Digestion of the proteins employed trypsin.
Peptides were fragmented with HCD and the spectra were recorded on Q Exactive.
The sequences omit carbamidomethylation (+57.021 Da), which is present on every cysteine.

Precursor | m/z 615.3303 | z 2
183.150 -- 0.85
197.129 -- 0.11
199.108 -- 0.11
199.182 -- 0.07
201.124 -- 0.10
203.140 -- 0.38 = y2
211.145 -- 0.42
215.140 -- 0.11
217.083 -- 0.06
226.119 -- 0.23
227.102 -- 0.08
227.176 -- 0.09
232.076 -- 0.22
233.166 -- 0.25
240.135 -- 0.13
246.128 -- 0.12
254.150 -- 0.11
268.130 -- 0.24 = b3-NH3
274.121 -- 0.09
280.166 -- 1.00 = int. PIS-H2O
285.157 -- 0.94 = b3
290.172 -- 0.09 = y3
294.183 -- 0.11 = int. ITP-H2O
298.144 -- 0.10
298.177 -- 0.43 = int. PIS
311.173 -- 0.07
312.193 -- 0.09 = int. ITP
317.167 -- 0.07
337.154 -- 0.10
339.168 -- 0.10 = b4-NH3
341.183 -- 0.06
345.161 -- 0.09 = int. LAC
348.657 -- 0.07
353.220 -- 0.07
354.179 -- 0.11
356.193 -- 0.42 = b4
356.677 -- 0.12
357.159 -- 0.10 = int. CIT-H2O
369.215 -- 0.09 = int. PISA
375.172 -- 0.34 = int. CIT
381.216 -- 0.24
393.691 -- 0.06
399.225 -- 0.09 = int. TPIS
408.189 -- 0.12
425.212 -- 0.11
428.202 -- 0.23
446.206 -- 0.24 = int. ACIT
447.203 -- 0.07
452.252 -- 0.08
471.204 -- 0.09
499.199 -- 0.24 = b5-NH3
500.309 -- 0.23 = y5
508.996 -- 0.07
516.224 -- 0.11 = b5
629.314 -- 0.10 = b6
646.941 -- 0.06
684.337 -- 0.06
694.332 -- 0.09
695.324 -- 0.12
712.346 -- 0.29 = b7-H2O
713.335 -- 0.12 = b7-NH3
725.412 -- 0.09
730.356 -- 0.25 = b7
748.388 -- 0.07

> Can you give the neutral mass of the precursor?
Taking the proton mass 1.00728 off the m/z and then multiplying by 2 gives 1228.646 Da.

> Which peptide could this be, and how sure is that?
NGLACITPISAL (prob. 99%)

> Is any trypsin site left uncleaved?
Zero.

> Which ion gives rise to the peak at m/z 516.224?
m/z 516.224 is labelled b5, which refers to the first 5 residues (NGLAC), charge 1+.